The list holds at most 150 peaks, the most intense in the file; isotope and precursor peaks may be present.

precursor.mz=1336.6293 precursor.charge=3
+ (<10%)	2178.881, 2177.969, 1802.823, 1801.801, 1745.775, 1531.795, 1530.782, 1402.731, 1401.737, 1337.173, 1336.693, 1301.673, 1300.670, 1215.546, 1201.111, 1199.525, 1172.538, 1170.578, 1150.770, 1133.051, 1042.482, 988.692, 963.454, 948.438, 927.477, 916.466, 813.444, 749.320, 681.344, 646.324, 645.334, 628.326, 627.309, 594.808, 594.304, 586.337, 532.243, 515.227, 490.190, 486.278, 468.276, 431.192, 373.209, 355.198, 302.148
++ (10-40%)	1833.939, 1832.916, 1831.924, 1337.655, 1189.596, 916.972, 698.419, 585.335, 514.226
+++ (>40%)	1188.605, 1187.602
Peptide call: TLSAISSSTDPTSYEGFGPFMPGFETIPYNDLPALER
Probability correct: 0.90
Precursor mass error: -4.0 ppm | Intensity explained: 73% | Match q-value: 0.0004 | Protein: Ornithine aminotransferase (Oat, G3HVE0) | Protein positions: 181-217 | Organism: Cricetulus griseus | Order taken from the database: T1-A4, I5-D10, P11-G18, P19-M21, P22-F24, P28-Y29, P33-R37
Peaks accounted for: y10 at 1187.602 | y10 M+1 at 1188.605 | y16 M+1 at 1832.916 | y16 at 1831.924 | y5 at 585.335 | y6 at 698.419 | y16++ M+1 at 916.972 | internal-PGFE at 431.192 | y16++ at 916.466 | internal-FGP at 302.148 | y8 at 927.477 | y11 at 1300.670 | y12 M+1 at 1402.731 | b18 at 1801.801 | internal-PGFET at 532.243 | y11 M+1 at 1301.673 | b10 at 963.454 | y13 at 1530.782 | y10++ at 594.304 | internal-PYND at 490.190 | y10++ M+1 at 594.808 | y10-NH3 at 1170.578 | y13 M+1 at 1531.795 | b4 at 373.209 | y12 at 1401.737 | b4-H2O at 355.198 | y7 at 813.444 | y5 M+1 at 586.337 | b5-H2O at 468.276 | b11-H2O at 1042.482

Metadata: Sample source (organism): Cricetulus griseus. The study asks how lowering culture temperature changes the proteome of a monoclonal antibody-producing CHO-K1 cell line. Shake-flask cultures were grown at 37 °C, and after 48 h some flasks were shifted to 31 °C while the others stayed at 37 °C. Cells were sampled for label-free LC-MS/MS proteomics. Sample details: strain: CHO-K1 (monoclonal antibody producing); material: cells; medium: SFM-II; treatment: temperature shift to 31 °C. The protein sample was treated with trypsin for digestion. The instrument was Orbitrap Eclipse, and the fragmentation method was HCD.